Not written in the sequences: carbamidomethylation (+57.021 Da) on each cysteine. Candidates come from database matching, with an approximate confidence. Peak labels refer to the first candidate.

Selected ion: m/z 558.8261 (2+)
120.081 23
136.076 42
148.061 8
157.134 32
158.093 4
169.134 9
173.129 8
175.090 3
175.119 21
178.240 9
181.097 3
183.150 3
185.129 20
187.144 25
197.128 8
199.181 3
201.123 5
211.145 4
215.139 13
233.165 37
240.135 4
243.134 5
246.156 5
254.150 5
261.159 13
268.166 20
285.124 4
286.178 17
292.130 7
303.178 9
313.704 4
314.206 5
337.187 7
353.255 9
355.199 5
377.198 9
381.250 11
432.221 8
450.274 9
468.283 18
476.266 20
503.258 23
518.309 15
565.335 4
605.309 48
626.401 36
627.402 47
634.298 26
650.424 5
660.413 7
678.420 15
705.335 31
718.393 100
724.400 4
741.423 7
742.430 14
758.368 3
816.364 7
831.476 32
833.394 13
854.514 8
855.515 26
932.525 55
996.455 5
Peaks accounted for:
a2	157.134
y1-NH3	158.093
y1	175.119
b2	185.129
y2	246.156
b3-H2O	268.166
b3	286.178
y3	377.198
b4-H2O	381.250
y4	476.266
y5	605.309
y6	718.393
y7	831.476
y8	932.525
Sequences that fit:
* ALTILEVMAR [almost certain, 99%]
Mods: none
Formula: C49H89N13O14S
Intensity explained: 39%
Backbone bonds with an ion: 8 of 9
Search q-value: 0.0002
Neutral mass: 1115.638 Da
Order not fixed by the main ion series: A1-L2

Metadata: Species sampled: Moorella thermoacetica ATCC 39073. Experimental condition: strain: ATCC 39073. Peptides were produced with trypsin as the protease. Note that the data were acquired on Orbitrap Fusion Lumos with HCD fragmentation.